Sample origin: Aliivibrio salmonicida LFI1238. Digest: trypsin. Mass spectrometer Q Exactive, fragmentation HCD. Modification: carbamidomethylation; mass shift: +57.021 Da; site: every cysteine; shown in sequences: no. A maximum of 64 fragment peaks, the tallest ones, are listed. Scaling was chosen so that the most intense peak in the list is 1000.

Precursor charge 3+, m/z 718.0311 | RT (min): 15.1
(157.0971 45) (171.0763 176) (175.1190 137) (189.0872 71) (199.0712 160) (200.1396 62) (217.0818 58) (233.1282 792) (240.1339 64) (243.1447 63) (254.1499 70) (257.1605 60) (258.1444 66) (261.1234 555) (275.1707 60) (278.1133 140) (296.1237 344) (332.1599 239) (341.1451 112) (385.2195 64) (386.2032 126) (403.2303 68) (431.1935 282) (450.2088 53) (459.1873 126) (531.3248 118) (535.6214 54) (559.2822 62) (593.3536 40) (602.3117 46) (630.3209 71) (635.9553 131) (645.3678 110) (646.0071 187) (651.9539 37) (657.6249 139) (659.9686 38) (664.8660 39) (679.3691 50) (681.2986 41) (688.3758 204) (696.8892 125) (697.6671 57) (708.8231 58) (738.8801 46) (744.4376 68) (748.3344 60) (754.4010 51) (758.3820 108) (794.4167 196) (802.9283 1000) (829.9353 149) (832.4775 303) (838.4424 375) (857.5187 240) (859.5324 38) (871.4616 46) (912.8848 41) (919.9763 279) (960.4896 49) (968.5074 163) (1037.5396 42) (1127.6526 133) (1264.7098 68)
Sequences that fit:
1) ESPYAPDQHGNVLVNKQQK (0.99)
PTMs: none
Molecular formula: C93H146N28O31
Calculated monoisotopic mass: 2151.0709 Da
Mass error: +0.3 ppm
Bond coverage: 14 of 18
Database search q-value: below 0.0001
Source protein: Bisucaberin biosynthesis protein C (bibC, B6EP94)
Position in protein: 584-602
Residues the ladder does not order: E1-S2, G10-V12, Q18-K19
Assigned peaks:
a2	189.0872
b2-H2O	199.0712
b2	217.0818
internal PY-CO	233.1282
internal NK	243.1447
y2-H2O	257.1605
y2-NH3	258.1444
internal PY	261.1234
y2	275.1707
b3-H2O	296.1237
internal PYA	332.1599
internal PDQ	341.1451
y3-H2O	385.2195
y3-NH3	386.2032
y3	403.2303
b4-H2O	459.1873
y4	531.3248
y5	645.3678
y17 3+	646.0071
y12-NH3 2+	688.3758
y12 2+	696.8892
y6	744.4376
y13 2+	754.4010
y14-NH3 2+	794.4167
y14 2+	802.9283
y15-NH3 2+	829.9353
y15 2+	838.4424
y7	857.5187
y16 2+	919.9763
y17 2+	968.5074
y10	1127.6526
y11	1264.7098